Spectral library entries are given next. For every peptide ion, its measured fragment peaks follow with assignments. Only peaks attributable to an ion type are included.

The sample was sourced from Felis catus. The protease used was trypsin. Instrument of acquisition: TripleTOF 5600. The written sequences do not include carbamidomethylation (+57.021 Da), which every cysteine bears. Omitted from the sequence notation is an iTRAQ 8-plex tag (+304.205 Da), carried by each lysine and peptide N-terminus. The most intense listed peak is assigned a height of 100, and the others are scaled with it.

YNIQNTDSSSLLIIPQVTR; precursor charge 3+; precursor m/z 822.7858
112.087 = 18 = Imm-R-NH3
136.075 = 28 = Imm-Y
175.116 = 31 = y1+
276.166 = 35 = y2+
305.212 = 32 = cleaved tag
325.185 = 32 = PQV internal
468.268 = 29 = b1+
582.314 = 32 = b2+
582.342 = 29 = y5-H2O+
600.338 = 100 = y5+
667.404 = 23 = a3+
695.396 = 48 = b3+
695.417 = 27 = y6-H2O+
713.440 = 47 = y6+
826.517 = 81 = y7+
937.508 = 37 = b5+
939.612 = 47 = y8+
1020.530 = 20 = b6-H2O+
1021.534 = 66 = b6-NH3+
1135.559 = 18 = b7-H2O+
1139.735 = 20 = y10+
1153.567 = 22 = b7+
1396.682 = 42 = b10-H2O+
Reliability: almost certain, 99%

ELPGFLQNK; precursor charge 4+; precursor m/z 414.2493
302.152 = 40 = PGF internal
305.212 = 10 = cleaved tag
406.258 = 9 = a1+
434.255 = 100 = b1+
434.297 = 2 = y1-NH3+
451.326 = 11 = y1+
519.342 = 8 = a2+
529.318 = 2 = b2-H2O+
547.340 = 22 = b2+
548.329 = 5 = y2-NH3+
565.358 = 12 = y2+
675.413 = 2 = y3-H2O+
676.391 = 5 = y3-NH3+
693.431 = 2 = y3+
701.413 = 13 = b4+
820.485 = 2 = a5+
848.495 = 4 = b5+
Reliability: almost certain, 99%

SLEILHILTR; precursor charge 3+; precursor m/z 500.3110
102.056 = 7 = Imm-E
110.070 = 73 = Imm-H
158.095 = 10 = y1-NH3+
175.119 = 31 = y1+
223.156 = 41 = LH-CO internal
251.152 = 37 = LH internal
259.137 = 14 = y2-NH3+
276.166 = 13 = y2+
328.223 = 6 = ILT internal
372.223 = 13 = y3-NH3+
389.250 = 38 = y3+
392.241 = 50 = b1+
477.340 = 15 = a2+
485.313 = 9 = y4-NH3+
502.333 = 57 = y4+
505.326 = 32 = b2+
606.371 = 10 = a3+
616.363 = 8 = b3-H2O+
622.358 = 8 = y5-NH3+
634.375 = 100 = b3+
639.394 = 66 = y5+
719.459 = 11 = a4+
747.451 = 22 = b4+
752.466 = 15 = y6+
860.529 = 16 = b5+
865.566 = 12 = y7+
Reliability: almost certain, 99%